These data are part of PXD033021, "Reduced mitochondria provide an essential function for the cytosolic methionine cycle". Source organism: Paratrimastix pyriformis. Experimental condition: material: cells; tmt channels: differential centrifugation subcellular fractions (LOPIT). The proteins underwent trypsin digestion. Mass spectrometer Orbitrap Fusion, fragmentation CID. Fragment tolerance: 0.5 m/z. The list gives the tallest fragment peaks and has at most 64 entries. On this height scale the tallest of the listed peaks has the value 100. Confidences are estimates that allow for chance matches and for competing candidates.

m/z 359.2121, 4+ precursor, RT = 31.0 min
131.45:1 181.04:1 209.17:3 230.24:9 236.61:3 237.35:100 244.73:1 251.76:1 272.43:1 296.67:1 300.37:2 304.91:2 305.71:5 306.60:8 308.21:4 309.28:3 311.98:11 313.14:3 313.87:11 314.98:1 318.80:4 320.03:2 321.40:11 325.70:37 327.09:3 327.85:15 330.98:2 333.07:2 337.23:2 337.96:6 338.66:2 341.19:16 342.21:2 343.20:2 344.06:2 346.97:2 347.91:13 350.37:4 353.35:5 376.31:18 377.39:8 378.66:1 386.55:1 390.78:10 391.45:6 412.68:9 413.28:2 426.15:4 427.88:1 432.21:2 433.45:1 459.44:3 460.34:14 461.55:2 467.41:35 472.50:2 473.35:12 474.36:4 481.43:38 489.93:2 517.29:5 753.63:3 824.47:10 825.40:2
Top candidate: (tmt)-TEGHVAHPK(tmt) (0.99)
Modified residues: a TMT 6/10/11-plex tag on the N-terminus and a TMT 6/10/11-plex tag on K9
Chemical formula: C58[13C]8H106N16[15N]2O17
Theoretical neutral mass: 1432.8192 Da
Precursor mass error: +0.0 ppm
Protein: Ribosomal protein L37 (PAPYR_5387, A0ABQ8UJ75)
Residues: 79-87
Organism: Paratrimastix pyriformis
Residues whose order the peaks leave open: T1-E2
Labelled peaks: 237.35 y2^2+, 305.71 y3^2+, 306.60 y6^3+, 321.40 b7^3+, 325.70 y7^3+, 327.85 b4^2+, 341.19 y4^2+, 376.31 y1, 390.78 y5^2+, 412.68 b6^2+, 459.44 y6^2+, 460.34 b2, 473.35 y2, 474.36 y2 13C, 481.43 b7^2+, 517.29 b3, 824.47 b6, 825.40 b6 13C